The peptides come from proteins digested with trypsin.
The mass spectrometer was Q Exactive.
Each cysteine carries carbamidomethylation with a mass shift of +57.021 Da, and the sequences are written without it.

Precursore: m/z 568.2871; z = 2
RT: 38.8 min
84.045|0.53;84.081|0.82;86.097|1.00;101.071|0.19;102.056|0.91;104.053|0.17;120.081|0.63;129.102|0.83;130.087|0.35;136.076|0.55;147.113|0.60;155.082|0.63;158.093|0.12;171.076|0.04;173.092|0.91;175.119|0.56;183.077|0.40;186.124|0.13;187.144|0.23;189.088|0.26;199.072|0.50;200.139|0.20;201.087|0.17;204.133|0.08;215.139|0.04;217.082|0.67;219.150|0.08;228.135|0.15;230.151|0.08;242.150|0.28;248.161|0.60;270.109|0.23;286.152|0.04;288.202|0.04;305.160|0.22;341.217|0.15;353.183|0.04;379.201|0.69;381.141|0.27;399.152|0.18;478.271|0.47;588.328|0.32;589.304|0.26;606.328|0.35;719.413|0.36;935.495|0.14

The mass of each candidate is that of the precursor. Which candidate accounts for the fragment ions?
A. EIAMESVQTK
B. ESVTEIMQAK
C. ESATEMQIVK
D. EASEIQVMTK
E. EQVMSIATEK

Answer: D
Matching the b and y ions to the spectrum gives 2 for A, 2 for B, 2 for C, 8 for D and 1 for E.

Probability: 99%
Ion assignments: immonium E-18 = 84.045, immonium K-17 = 84.081, immonium L/I = 86.097, immonium Q = 101.071, a1 = 102.056, immonium M = 104.053, y1-18 = 129.102, y1-17 = 130.087, y1 = 147.113, a2 = 173.092, b2-18 = 183.077, int(SE-28) = 189.088, int(SE-18) = 199.072, int(QV-28) = 200.139, b2 = 201.087, int(SE) = 217.082, int(QV) = 228.135, y2-18 = 230.151, int(IQ) = 242.150, y2 = 248.161, b3-18 = 270.109, int(IQV) = 341.217, y3 = 379.201, b4-18 = 399.152, y4 = 478.271, y5-17 = 589.304, y5 = 606.328, y6 = 719.413, y8 = 935.495